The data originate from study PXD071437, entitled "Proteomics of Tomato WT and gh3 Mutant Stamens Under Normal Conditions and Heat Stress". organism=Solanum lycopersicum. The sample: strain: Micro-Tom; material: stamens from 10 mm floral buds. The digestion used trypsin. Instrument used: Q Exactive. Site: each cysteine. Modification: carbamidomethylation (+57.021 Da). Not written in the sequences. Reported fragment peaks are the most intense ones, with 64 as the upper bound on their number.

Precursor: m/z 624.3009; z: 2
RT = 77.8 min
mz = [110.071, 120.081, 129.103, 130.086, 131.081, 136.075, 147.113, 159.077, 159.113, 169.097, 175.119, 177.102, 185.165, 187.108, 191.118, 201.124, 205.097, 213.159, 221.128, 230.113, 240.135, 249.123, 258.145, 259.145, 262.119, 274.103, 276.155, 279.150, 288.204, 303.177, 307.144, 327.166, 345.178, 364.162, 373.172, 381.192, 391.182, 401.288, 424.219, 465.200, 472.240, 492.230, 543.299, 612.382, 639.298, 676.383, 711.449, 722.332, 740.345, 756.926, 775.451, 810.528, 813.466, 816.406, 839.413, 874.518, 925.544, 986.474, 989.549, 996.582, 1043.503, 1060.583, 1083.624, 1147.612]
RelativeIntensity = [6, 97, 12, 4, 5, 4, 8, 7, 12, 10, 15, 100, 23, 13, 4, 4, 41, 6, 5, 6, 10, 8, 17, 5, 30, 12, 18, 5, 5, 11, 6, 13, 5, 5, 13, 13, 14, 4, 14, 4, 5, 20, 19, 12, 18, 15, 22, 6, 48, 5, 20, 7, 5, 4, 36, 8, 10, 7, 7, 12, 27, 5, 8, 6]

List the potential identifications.
GFGFVTFTDEK
Est. probability: 99%

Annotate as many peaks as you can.
177.10	a2
120.08	immonium F
740.35	y6
205.10	b2
839.41	y7
262.12	b3
1043.50	y9
492.23	y4
639.30	y5
276.16	y2
258.15	y2-H2O
391.18	y3
373.17	y3-H2O
129.10	y1-H2O
147.11	y1
249.12	int TF
986.47	y8
722.33	y6-H2O
221.13	int TF-CO
201.12	int VT
130.09	y1-NH3
465.20	int TFTD
Likely also present: VSADVVQM[+15.9949]LLR, 2+, precursor 623.85. Ions: y1 175.12, b2 187.11, y2 288.20, y3 401.29, b5 472.24, y5 676.38, y6 775.45, y7 874.52, y8 989.55, y9 1060.58, y10 1147.61